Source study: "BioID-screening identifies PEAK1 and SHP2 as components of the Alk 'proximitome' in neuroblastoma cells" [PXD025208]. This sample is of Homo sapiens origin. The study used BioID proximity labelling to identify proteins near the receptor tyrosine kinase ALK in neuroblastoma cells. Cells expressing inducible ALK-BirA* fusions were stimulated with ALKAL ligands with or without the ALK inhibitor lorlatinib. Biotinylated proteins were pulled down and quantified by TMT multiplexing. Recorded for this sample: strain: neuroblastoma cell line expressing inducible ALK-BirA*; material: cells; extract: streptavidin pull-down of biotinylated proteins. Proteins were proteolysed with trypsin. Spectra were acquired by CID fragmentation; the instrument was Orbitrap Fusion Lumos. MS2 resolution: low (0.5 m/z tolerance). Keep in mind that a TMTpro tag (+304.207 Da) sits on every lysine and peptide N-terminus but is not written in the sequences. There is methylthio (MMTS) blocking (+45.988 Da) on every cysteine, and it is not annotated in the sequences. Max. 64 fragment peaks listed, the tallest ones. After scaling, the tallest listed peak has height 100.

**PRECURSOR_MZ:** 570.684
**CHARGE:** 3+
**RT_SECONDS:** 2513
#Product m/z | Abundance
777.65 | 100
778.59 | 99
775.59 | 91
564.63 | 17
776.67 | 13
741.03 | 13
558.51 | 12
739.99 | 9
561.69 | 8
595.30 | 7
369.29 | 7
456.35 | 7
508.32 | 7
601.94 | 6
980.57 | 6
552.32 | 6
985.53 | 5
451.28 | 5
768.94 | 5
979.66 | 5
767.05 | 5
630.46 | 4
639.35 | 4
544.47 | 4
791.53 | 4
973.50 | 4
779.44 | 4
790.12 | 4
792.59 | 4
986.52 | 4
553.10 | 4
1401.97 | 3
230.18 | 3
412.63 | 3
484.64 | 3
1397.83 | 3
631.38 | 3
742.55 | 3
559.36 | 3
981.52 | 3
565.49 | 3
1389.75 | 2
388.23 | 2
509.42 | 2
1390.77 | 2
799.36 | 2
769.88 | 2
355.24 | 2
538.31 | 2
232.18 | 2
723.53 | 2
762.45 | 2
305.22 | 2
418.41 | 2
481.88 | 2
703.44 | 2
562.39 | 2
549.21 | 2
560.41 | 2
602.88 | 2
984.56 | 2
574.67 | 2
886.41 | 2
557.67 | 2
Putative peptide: KSSGFSGK
Match probability: 0.90
Other possibilities: none
PTMs: only the fixed ones
Formula: C58[13C]21H131N13[15N]6O21
Intensity explained: 16%
Cleavages seen: 7 of 7
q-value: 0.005
Species: Homo sapiens
Order taken from the database: none
Matched peaks:
- 369.29: b1^2
- 451.28: y1
- 456.35: b3^2
- 508.32: y2
- 509.42: y2+i
- 558.51: b5^2
- 564.63: p-H2O^3
- 595.30: y3
- 601.94: b6^2
- 630.46: b7^2
- 742.55: y4
- 799.36: y5
- 886.41: y6
- 973.50: y7